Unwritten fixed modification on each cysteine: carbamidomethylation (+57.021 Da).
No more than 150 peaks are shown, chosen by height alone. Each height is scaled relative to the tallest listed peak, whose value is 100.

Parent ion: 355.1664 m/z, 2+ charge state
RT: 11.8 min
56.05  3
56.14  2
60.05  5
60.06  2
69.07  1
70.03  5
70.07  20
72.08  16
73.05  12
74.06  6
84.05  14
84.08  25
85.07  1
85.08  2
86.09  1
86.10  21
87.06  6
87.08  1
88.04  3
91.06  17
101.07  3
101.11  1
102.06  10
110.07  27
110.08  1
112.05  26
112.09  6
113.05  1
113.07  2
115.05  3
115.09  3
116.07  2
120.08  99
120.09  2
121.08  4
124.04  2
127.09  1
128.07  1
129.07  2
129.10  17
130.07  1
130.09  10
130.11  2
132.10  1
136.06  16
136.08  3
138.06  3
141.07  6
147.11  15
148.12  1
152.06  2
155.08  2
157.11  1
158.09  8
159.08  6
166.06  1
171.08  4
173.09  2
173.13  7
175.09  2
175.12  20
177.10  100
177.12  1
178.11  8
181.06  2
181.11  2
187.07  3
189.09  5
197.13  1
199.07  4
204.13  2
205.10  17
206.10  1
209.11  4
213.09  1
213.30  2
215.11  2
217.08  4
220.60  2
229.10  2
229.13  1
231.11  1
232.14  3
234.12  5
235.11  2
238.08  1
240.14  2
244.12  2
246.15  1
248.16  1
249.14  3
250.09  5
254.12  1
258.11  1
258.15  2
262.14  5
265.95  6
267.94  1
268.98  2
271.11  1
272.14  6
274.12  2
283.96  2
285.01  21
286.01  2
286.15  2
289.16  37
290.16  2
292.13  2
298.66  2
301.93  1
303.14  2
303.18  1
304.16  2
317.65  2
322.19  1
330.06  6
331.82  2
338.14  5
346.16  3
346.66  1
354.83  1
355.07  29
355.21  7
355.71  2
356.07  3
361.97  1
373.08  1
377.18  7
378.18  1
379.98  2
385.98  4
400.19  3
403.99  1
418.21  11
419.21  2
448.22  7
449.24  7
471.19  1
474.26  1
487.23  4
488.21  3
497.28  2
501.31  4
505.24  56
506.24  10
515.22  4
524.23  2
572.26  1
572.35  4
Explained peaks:
175.12,y1
232.14,y2
289.16,y3
418.21,y4
505.24,y5
205.10,b2
292.13,b3
157.11,y1-18
158.09,y1-17
215.11,y2-17
272.14,y3-17
487.23,y5-18
488.21,y5-17
244.12,y5-18^2
317.65,y6-18^2
274.12,b3-18
177.10,a2
346.16,precursor-18^2
87.06,internal GG-28
115.05,internal GG
159.08,internal EG-28
187.07,internal EG
60.05,imm(S)
84.05,imm(E-18)
102.06,imm(E)
112.09,imm(R-17)
120.08,imm(F)
121.08,imm(F) isotope
178.11,a2 isotope
206.10,b2 isotope
290.16,y3 isotope
346.66,precursor-18^2 isotope
419.21,y4 isotope
506.24,y5 isotope
Potential peptides:
#1 GFSEGGR (prob. 0.95)
Molecular formula: C29H44N10O11; Precursor mass error: -1.2 ppm; Matched intensity: 46%; Bond coverage: 5 of 6; Protein: Sarcoplasmic/endoplasmic reticulum calcium ATPase regulator ARLN (ARLN, Q8WVX3); Organism: Homo sapiens; Neutral mass: 708.318 Da

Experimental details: The sample originates from Homo sapiens. Peptides were produced with trypsin as the protease. Peptide fragmentation: HCD.